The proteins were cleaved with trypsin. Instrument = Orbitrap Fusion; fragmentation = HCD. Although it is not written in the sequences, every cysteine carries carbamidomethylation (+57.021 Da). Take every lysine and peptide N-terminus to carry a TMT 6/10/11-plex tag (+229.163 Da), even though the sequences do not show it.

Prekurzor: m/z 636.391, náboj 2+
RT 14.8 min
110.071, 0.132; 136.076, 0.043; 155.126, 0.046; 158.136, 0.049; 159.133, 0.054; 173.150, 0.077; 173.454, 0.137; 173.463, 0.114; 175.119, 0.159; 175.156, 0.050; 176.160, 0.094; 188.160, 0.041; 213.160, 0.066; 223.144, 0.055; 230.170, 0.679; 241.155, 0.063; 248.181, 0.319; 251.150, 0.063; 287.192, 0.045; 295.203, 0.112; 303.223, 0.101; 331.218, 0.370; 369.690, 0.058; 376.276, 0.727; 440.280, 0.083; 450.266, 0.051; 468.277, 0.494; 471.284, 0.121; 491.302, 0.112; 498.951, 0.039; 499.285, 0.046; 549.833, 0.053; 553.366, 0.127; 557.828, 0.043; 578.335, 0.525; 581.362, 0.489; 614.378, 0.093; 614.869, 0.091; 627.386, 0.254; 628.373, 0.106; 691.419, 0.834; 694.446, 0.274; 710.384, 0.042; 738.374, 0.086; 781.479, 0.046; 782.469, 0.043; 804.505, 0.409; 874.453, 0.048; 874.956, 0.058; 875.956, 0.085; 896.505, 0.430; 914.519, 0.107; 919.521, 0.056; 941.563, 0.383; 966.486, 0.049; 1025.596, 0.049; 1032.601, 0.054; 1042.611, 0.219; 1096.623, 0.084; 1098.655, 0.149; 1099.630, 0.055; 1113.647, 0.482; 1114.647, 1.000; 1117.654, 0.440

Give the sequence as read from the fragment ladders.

The neutral mass calculated from the precursor m/z 636.391 and charge 2+ is 1270.767 Da.

We read the y series from the C-terminus, starting from water plus a proton (19.018):
y1 376.276: +357.258 = K(+229.16)
y2 491.302: +115.026 = D
y3 578.335: +87.033 = S
y4 691.419: +113.084 = L/I
y5 804.505: +113.086 = L/I
y6 941.563: +137.058 = H
Gap from the last y ion to MH+: 330.21 = T with the terminal +229.16

Stepping through the b ions from the N-terminus, beginning from a proton (1.007):
b1 331.218: +330.211 = T with the terminal +229.16
b2 468.277: +137.059 = H
b3 581.362: +113.085 = L/I
b4 694.446: +113.084 = L/I
b5 781.479: +87.033 = S
b6 896.505: +115.026 = D
Subtract the last b ion from the whole peptide (MH+, less water): 357.26 = K(+229.16)

THIISDK matches; calculated mass 1270.765 Da. The steps do not tell L from I, so the letters chosen there are not shown by the ladders.

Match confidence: probable
Peak labels:
110.071	Imm-H
230.170	cleaved tag
251.150	int HI
303.223	a1
331.218	b1
376.276	y1
440.280	a2
450.266	b2-H2O
468.277	b2
471.284	y6²⁺
491.302	y2
553.366	a3
578.335	y3
581.362	b3
627.386	prec-H2O²⁺
691.419	y4
694.446	b4
781.479	b5
804.505	y5
896.505	b6
941.563	y6